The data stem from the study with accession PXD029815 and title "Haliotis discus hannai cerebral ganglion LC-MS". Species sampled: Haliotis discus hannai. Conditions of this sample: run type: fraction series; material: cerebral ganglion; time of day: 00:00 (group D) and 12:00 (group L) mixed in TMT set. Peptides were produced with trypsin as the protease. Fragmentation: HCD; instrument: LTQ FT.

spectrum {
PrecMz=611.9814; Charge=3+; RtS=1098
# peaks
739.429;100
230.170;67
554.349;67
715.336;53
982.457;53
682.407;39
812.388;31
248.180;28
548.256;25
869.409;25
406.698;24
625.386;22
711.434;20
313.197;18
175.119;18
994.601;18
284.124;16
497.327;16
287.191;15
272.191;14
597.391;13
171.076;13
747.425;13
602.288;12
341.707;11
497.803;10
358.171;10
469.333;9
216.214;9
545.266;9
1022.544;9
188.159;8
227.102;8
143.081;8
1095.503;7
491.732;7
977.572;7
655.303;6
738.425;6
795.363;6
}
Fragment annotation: 143.081 int. GP(+15.99)-CO | 171.076 int. GP(+15.99) | 175.119 y1 | 227.102 int. P(+15.99)P(+15.99) | 230.170 tag ion | 284.124 int. GP(+15.99)P(+15.99) | 287.191 b1 | 358.171 y7 2+ | 406.698 y8 2+ | 469.333 a3 | 491.732 y10 2+ | 497.327 b3 | 545.266 y5 | 548.256 y11 2+ | 554.349 b4 | 597.391 a5 | 602.288 y6 | 625.386 b5 | 682.407 b6 | 711.434 a7 | 715.336 y7 | 739.429 b7 | 795.363 y8-NH3 | 812.388 y8 | 869.409 y9 | 982.457 y10 | 1022.544 b10 | 1095.503 y11
Leading candidate: (+229.16)-GPLGAGGP(+15.99)P(+15.99)GPP(+15.99)GPSGER
Probability: 90%
Calculated monoisotopic mass: 1832.9220 Da; Mass error: +0.2 ppm; Matched intensity: 83%; Observed mass: 1832.922 Da